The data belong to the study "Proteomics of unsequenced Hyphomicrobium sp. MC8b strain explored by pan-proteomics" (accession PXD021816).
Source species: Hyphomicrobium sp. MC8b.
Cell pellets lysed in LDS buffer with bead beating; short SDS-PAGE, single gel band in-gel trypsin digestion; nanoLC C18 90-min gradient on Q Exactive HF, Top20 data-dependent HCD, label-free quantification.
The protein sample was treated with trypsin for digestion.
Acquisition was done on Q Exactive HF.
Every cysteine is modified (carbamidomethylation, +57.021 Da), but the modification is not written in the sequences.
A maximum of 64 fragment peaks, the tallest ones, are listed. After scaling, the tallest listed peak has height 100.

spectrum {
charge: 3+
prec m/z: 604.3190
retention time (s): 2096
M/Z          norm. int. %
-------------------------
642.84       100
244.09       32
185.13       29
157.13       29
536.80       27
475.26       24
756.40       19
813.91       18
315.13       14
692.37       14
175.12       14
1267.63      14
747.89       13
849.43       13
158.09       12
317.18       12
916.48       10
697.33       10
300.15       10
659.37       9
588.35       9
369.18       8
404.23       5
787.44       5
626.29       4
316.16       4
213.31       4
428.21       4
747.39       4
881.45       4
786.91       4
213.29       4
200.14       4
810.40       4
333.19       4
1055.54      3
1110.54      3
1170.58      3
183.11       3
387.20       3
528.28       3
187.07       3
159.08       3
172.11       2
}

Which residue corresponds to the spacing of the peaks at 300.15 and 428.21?
Subtraction gives 128.06, which matches the residue mass of glutamine (Q) (128.06).

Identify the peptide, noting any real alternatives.
LADQVPDREQALAATGR (99%)

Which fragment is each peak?
157.13 a2+
158.09 y1-NH3+
159.08 internal TG
175.12 y1+
185.13 b2+
187.07 internal AD
244.09 internal DQ
300.15 b3+
315.13 internal ADQ
316.16 y3-NH3+
333.19 y3+
369.18 internal PDR
387.20 y4-NH3+
404.23 y4+
428.21 b4+
475.26 y5+
528.28 y10-NH3++
536.80 y10++
588.35 y6+
626.29 internal PDREQ
642.84 y12++
659.37 y7+
692.37 y13++
697.33 internal PDREQA
747.39 y14-H2O++
747.89 y14-NH3++
756.40 y14++
787.44 y8+
810.40 b16-NH3++
813.91 y15++
849.43 y16++
916.48 y9+
1170.58 y11-NH3+
1267.63 y12-NH3+

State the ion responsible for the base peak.
At m/z 642.84 the ion is y12++, which denotes the last 12 residues (PDREQALAATGR), charge 2+.

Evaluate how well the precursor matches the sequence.
Compared with the calculated m/z (604.3184), the error amounts to +1.0 ppm.

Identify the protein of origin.
SSD domain-containing protein (SAMN04488557_4145, A0A1I7NWS8, Hyphomicrobium facile), residues 444 to 460 (other genes whose proteins hold it: 1).

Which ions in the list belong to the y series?
y1, y3, y4, y5, y6, y7, y8, y9, y10, y12, y13, y14, y15 and y16.